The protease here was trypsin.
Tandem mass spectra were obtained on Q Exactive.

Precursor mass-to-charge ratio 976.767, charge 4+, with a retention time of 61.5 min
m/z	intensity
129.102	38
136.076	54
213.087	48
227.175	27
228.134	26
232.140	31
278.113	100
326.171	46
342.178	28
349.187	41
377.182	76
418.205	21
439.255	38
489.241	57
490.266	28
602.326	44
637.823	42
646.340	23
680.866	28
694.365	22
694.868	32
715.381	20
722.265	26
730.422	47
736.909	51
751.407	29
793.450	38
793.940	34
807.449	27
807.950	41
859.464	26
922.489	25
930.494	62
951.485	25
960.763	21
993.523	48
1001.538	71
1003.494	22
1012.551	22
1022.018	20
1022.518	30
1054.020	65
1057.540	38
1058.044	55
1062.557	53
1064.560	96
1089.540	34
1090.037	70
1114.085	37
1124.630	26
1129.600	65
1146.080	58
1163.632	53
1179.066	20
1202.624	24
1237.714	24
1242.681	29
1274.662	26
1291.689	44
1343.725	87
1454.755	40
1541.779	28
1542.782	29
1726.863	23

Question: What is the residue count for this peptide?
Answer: A total of 38 residues.

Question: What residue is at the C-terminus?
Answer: R = arginine.

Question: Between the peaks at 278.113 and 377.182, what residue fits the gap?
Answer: The residue matching the gap of 99.069 is valine (V), residue mass 99.068.

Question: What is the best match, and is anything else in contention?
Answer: GGYVLKDSGGKPDIILIATGSEM[Oxidation]EITLQAAEKLAGEGR
Chance of being right: 99%
Lower-ranked matches: none close

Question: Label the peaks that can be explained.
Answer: Imm-Y 136.076, int(PD) 213.087, int(II) 227.175, y2 232.140, b3 278.113, int(PDI) 326.171, a4 349.187, b4 377.182, y4 418.205, int(PDII) 439.255, y5 489.241, b5 490.266, y6 602.326, b13 2+ 637.823, b14 2+ 694.365, b14 2+ M+1 694.868, b7-H2O 715.381, y7 730.422, b16 2+ 807.449, b16 2+ M+1 807.950, y8 859.464, y9 930.494, precursor-CH4SO 4+ 960.763, y10 1001.538, y19 2+ 1003.494, y20-CH4SO 2+ 1022.018, y20-CH4SO 2+ M+1 1022.518, y20 2+ 1054.020, y21-CH4SO 2+ 1057.540, y21-CH4SO 2+ M+1 1058.044, b11 1062.557, y21 2+ 1089.540, y21 2+ M+1 1090.037, y22-CH4SO 2+ 1114.085, y11 1129.600, y22 2+ 1146.080, y23 2+ 1202.624, y12 1242.681, y13 1343.725

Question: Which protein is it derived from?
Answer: Transketolase 2 (tktB, P33570), residues 538 to 575.

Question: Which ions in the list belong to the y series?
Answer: y2, y4, y5, y6, y7, y8, y9, y10, y11, y12, y13, y19, y20, y21, y22 and y23.

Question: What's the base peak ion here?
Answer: The annotation at m/z 278.113 is b3, which stands for the first 3 residues (GGY), charge 1+.

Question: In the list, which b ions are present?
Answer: b3, b4, b5, b11, b13, b14 and b16.